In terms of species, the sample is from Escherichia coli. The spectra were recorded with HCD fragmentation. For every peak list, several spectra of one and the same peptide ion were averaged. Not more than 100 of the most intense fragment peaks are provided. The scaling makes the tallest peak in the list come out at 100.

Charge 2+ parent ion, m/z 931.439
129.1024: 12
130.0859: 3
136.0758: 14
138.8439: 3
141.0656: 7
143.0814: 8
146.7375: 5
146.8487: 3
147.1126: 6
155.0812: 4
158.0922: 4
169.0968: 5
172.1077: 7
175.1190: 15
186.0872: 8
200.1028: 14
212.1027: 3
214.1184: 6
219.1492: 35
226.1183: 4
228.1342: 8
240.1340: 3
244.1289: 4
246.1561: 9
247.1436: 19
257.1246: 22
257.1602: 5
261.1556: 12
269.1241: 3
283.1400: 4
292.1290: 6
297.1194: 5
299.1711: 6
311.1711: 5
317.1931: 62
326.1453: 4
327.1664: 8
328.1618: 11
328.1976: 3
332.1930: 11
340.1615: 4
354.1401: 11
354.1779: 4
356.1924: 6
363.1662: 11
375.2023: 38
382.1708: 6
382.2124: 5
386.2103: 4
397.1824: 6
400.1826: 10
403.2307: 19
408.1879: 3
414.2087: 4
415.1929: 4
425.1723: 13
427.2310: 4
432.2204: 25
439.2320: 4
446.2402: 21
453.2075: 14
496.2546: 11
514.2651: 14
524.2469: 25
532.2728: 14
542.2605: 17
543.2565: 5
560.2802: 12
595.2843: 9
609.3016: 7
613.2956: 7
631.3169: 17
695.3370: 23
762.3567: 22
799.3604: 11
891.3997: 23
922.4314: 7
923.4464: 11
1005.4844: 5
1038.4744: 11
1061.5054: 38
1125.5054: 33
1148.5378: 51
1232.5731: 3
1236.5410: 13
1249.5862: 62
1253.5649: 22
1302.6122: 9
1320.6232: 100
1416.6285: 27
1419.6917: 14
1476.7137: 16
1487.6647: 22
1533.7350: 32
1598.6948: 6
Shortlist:
* AAN[Deamidated]AGGVATSGLEMAQN[Deamidated]AAR [99%]
Modifications: deamidation on N3 and deamidation on N17
Theoretical neutral mass: 1860.8636 Da
Matched intensity: 51%
Cleavages seen: 16 of 19
Protein match: NADP-specific glutamate dehydrogenase (gdhA, P00370)
Position in protein: 371-390
Order not shown by the fragments: N3-A4, G11-L12
Annotation: y13 at 1320.6232 | y12 at 1249.5862 | y3 at 317.1931 | y11 at 1148.5378 | y10 at 1061.5054 | y16 at 1533.7350 | y4 at 432.2204 | b7-H2O at 524.2469 | y8 at 891.3997 | y7 at 762.3567 | b7 at 542.2605 | y6 at 631.3169 | y15 at 1476.7137 | y1 at 175.1190 | int. AQ at 200.1028 | a7 at 514.2651 | y14 at 1419.6917 | y5 at 560.2802 | b8-H2O at 595.2843 | y2 at 246.1561 | b15 at 1302.6122 | int. AGG at 186.0872 | int. GVA at 228.1342 | b2 at 143.0814 | parent-H2O++ at 922.4314 | b8 at 613.2956 | int. AQ-CO at 172.1077 | int. GGV at 214.1184 | y5-NH3 at 543.2565 | y4-H2O at 414.2087 | y4-NH3 at 415.1929 | y1-NH3 at 158.0922